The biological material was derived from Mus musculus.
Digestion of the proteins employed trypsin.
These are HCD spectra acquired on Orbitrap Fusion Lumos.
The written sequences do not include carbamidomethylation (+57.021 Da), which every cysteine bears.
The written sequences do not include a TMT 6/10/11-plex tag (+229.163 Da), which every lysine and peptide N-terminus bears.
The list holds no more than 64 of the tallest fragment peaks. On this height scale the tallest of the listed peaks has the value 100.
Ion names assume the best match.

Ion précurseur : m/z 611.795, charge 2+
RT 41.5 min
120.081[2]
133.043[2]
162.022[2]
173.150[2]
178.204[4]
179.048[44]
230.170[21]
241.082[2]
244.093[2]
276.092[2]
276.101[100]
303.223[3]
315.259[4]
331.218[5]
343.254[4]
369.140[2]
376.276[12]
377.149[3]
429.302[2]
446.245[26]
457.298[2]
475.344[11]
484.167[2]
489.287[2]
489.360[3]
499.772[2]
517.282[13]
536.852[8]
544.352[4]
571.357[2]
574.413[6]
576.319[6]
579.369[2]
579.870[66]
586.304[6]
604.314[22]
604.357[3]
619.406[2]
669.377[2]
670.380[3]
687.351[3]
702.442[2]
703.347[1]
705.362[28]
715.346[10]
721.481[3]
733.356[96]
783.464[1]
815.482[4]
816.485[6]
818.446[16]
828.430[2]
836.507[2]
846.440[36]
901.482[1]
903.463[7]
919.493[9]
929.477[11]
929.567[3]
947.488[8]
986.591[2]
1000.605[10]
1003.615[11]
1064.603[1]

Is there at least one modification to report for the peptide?
Nope.

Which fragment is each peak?
y1 +C at 179.05, y2 +P at 276.10, y3 +T at 377.15, b1 +T at 331.22, b2 +D at 446.25, b3 +A at 517.28, b4 +S at 604.31, b5 +E at 733.36, b6 +L at 846.44, b7 +T at 947.49, b4-H2O at 586.30, b5-H2O at 715.35, b6-H2O at 828.43, b7-H2O at 929.48, a1 at 303.22, a3 at 489.29, a4 at 576.32, a5 at 705.36, a6 at 818.45, a7 at 919.49, immonium C(cam) at 133.04, cleaved tag at 230.17

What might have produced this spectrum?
{"TDASELTPC": "99%"}

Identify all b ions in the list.
b1, b2, b3, b4, b5, b6 and b7.

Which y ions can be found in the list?
y1, y2 and y3.